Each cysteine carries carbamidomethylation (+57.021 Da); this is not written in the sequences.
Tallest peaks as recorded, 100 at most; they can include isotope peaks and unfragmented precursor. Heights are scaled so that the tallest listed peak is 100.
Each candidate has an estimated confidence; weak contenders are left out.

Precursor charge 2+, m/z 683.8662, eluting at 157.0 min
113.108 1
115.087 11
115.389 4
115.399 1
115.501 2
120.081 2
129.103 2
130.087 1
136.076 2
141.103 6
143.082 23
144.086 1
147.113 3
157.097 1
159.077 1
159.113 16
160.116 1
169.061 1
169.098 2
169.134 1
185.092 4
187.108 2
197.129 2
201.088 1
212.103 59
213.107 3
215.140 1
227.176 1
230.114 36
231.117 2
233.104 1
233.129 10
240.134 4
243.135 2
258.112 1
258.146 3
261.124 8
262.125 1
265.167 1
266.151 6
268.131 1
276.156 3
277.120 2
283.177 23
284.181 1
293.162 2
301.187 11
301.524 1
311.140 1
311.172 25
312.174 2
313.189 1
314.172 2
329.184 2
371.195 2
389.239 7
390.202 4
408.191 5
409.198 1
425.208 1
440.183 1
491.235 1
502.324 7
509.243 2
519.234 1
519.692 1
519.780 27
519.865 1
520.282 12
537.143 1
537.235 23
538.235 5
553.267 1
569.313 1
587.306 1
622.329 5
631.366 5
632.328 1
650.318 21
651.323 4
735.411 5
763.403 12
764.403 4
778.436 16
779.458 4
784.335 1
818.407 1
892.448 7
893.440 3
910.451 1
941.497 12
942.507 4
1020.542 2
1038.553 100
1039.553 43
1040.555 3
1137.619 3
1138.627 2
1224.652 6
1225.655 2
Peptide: AASVPYFEILEK, probability 0.99
Molecular formula: C65H99N13O19 | Calculated monoisotopic mass: 1365.7180 Da | Explained intensity: 85% | Cleavages seen: 10 of 11 | Neutral mass: 1365.718 Da
Ion assignments:
ion	m/z
a2	115.087
Imm-F	120.081
y1-18	129.103
y1-17	130.087
Imm-Y	136.076
b2	143.082
b2 iso1	144.086
y1	147.113
int(AS)	159.077
int(SV-28)	159.113
int(SV-28) iso1	160.116
int(SV-18)	169.098
int(VP-28)	169.134
int(SV)	187.108
int(VP)	197.129
b3-18	212.103
b3-18 iso1	213.107
int(EI-28)	215.140
int(IL)	227.176
b3	230.114
b3 iso1	231.117
int(PY-28)	233.129
int(EI)	243.135
y2-18	258.146
int(PY)	261.124
int(PY) iso1	262.125
y2	276.156
int(FE)	277.120
a4	301.187
int(YF)	311.140
b4-18	311.172
b4-18 iso1	312.174
b4	329.184
y3	389.239
int(FEI)	390.202
int(PYF)	408.191
int(PYF) iso1	409.198
int(YFE)	440.183
y4	502.324
y8^2+	519.780
y8^2+ iso1	520.282
int(PYFE)	537.235
int(PYFE) iso1	538.235
int(YFEI)	553.267
y9^2+	569.313
y5	631.366
int(PYFEI)	650.318
int(PYFEI) iso1	651.323
int(PYFEIL)	763.403
int(PYFEIL) iso1	764.403
y6	778.436
y7	941.497
y7 iso1	942.507
y8-18	1020.542
y8	1038.553
y8 iso1	1039.553
y8 iso2	1040.555
y9	1137.619
y9 iso1	1138.627
y10	1224.652
y10 iso1	1225.655

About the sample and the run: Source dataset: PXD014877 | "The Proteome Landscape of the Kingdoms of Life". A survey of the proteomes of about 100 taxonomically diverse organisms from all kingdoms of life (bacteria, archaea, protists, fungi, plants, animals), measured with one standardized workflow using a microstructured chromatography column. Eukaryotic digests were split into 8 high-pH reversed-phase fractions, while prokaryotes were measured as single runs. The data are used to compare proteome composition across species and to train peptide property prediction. Recorded for this sample: organism: Gallus gallus; fraction: high-pH fraction 7. Digestion enzyme: trypsin. Acquisition details: instrument Q Exactive, fragmentation HCD.